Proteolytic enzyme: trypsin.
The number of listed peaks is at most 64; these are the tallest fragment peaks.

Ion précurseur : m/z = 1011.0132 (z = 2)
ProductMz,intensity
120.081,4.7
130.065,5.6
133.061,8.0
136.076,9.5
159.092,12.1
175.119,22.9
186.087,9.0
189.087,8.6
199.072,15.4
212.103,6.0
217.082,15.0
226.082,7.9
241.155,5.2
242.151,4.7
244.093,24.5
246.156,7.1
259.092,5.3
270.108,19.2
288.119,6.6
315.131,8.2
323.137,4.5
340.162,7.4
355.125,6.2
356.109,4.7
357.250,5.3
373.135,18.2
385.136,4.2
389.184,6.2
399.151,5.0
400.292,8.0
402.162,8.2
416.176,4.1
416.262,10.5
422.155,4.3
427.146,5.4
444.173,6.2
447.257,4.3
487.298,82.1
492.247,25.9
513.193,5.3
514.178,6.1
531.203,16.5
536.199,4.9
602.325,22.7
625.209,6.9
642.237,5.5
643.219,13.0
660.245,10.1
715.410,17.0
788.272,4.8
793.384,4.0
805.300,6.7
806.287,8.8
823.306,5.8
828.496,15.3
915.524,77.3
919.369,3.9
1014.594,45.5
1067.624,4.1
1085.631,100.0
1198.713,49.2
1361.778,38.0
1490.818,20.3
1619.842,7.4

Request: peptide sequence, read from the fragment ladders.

In neutral form, the 2+ precursor at m/z 1011.0132 has a mass of 2020.012 Da.

y ions: C-terminus first, starting mass water plus a proton (19.018):
y1 175.119: +156.101 = R
y2 246.156: +71.037 = A
y4 416.262: +170.106 = possibly A + V, or G + L/I
y5 487.298: +71.036 = A
y6 602.325: +115.027 = D
y7 715.410: +113.085 = L/I
y8 828.496: +113.086 = L/I
y9 915.524: +87.028 = S
y10 1014.594: +99.070 = V
y11 1085.631: +71.037 = A
y12 1198.713: +113.082 = L/I
y13 1361.778: +163.065 = Y
y14 1490.818: +129.040 = E
The gap from the last y ion to the whole peptide (MH+) is 530.20, which corresponds to a stretch of undetermined residues

b-ion ladder, read starting at the N-terminus, from a single proton (1.007):
b2 217.082: +216.075 = possibly C + L/I, or D + T, or E + S
b3 288.119: +71.037 = A
b4 402.162: +114.043 = N
b5 531.203: +129.041 = E
b6 660.245: +129.042 = E
b7 823.306: +163.061 = Y

Sequence with mass gaps: [gap 216.075]ANEEYLAVSLLDA[gap 170.106]AR. Mass does not tell L from I, so L stands for either.

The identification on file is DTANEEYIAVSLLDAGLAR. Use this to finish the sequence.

216.075 Da is DT, whose residues add up to 216.075.
170.106 Da is GL, whose residues add up to 170.106.
Its calculated mass is 2020.011 Da, and the precursor gives 2020.012.

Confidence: 99%
Annotation:
immonium Y	136.076
y1	175.119
internal-AN	186.087
a2	189.087
b2-H2O	199.072
b2	217.082
internal-NE-H2O	226.082
internal-AGL	242.151
internal-NE	244.093
y2	246.156
internal-EE	259.092
b3-H2O	270.108
b3	288.119
internal-ANE	315.131
internal-NEE-H2O	355.125
internal-NEE	373.135
b4-NH3	385.136
b4	402.162
internal-TANE	416.176
y4	416.262
internal-EEY	422.155
internal-ANEE	444.173
internal-YIAV	447.257
y5	487.298
b5-H2O	513.193
b5-NH3	514.178
b5	531.203
internal-NEEY	536.199
y6	602.325
b6-H2O	642.237
b6-NH3	643.219
b6	660.245
y7	715.410
b7-H2O	805.300
b7-NH3	806.287
b7	823.306
y8	828.496
y9	915.524
b8-NH3	919.369
y10	1014.594
y11-H2O	1067.624
y11	1085.631
y12	1198.713
y13	1361.778
y14	1490.818